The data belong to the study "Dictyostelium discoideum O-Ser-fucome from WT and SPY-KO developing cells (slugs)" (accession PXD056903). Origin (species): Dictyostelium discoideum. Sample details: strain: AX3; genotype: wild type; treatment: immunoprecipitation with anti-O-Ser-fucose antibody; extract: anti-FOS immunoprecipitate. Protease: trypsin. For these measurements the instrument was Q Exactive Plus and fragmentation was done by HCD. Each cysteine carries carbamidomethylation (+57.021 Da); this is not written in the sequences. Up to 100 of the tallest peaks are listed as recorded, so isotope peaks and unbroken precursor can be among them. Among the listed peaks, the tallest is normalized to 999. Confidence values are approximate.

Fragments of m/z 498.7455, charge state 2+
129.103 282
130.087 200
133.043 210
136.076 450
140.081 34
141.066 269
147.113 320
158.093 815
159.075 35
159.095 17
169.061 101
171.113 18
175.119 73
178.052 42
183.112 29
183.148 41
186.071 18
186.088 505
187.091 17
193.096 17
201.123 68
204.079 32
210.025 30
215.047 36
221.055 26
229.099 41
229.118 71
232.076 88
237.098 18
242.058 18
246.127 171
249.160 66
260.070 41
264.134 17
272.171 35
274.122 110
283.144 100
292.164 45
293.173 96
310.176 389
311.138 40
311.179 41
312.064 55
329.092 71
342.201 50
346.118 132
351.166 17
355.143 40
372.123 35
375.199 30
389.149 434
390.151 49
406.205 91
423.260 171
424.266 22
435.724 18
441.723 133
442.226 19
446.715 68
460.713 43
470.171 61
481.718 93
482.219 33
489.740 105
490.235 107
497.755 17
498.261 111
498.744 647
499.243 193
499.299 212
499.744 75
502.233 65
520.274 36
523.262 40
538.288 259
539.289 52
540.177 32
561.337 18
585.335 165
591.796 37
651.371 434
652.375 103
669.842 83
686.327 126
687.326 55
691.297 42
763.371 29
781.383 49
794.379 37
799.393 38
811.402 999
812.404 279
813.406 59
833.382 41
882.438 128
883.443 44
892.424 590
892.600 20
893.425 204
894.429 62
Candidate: NACLDLYK (99%)
Modifications: only the fixed ones; Intensity explained: 71%; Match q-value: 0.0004; Source protein: Uncharacterized protein (DDB_G0267804, Q55G58); Protein positions: 876-883; Protein's organism: Dictyostelium discoideum; Neutral mass: 995.476 Da
Annotation: 811.402 y6, 158.093 a2, 498.744 p^2, 186.088 b2, 136.076 imm(Y), 389.149 CLD internal, 651.371 y5, 310.176 y2, 147.113 y1, 129.103 y1-H2O, 812.404 y6 iso1, 538.288 y4, 133.043 imm(C(cam)), 130.087 y1-NH3, 499.243 p^2 iso1, 423.260 y3, 246.127 CL-CO internal, 441.723 y7^2, 346.118 b3, 882.438 y7, 274.122 CL internal, 490.235 p-NH3^2, 489.740 p-H2O^2, 652.375 y5 iso1, 169.061 b2-NH3, 406.205 y6^2, 232.076 AC internal, 499.744 p^2 iso2, 329.092 b3-NH3, 229.118 LD internal, 201.123 LD-CO internal, 502.233 CLDL internal, 813.406 y6 iso2, 539.289 y4 iso1, 342.201 LDL internal, 390.151 CLD internal iso1, 292.164 y2-H2O, 883.443 y7 iso1, 311.179 y2 iso1, 794.379 y6-NH3, 520.274 y4-H2O, 204.079 AC-CO internal, 424.266 y3 iso1, 442.226 y7^2 iso1, 187.091 b2 iso1, 159.095 a2 iso1